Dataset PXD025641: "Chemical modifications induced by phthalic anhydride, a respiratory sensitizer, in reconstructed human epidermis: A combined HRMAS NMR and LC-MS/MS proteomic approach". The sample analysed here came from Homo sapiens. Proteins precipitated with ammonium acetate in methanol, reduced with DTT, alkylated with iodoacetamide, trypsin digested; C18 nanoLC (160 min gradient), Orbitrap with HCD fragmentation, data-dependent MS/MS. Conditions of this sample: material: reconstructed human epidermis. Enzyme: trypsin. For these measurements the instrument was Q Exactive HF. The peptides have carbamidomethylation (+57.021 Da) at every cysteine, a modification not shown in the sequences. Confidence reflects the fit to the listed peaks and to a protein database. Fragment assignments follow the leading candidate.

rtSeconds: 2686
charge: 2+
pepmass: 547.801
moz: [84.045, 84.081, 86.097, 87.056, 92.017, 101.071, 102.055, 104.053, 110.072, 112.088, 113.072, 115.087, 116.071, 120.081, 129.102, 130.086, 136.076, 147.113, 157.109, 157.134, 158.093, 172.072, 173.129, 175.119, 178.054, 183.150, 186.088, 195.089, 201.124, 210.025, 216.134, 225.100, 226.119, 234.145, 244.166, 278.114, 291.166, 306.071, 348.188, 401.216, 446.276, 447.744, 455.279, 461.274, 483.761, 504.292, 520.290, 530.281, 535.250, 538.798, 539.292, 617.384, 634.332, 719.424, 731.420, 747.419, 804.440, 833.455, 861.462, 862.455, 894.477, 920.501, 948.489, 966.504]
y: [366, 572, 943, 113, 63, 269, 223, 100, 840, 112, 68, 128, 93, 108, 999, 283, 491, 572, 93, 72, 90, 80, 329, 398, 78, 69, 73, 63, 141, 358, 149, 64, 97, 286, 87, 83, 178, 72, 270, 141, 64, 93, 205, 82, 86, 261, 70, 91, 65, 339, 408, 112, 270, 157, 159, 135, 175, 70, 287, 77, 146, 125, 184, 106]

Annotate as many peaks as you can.
147.113 → y(1) +K
234.145 → y(2) +S
291.166 → y(3) +G
731.420 → y(7)
894.477 → y(8) +Y
447.744 → y(8)++
201.124 → b(2) +VT
520.290 → b(4) +YR
804.440 → b(7) +GIN
861.462 → b(8) +G
948.489 → b(9) +S
129.102 → y(1)-H2O
130.086 → y(1)-NH3
216.134 → y(2)-H2O
173.129 → a(2)
920.501 → a(9)
538.798 → p-H2O++
539.292 → p-NH3++
84.081 → immonium K-NH3
86.097 → immonium L/I
87.056 → immonium N
112.088 → immonium R-NH3
136.076 → immonium Y

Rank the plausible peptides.
VTYRGINGSK
P(correct): 99%

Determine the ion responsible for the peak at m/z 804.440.
Peak m/z 804.440 -> b(7): the first 7 residues (VTYRGIN), charge 1+.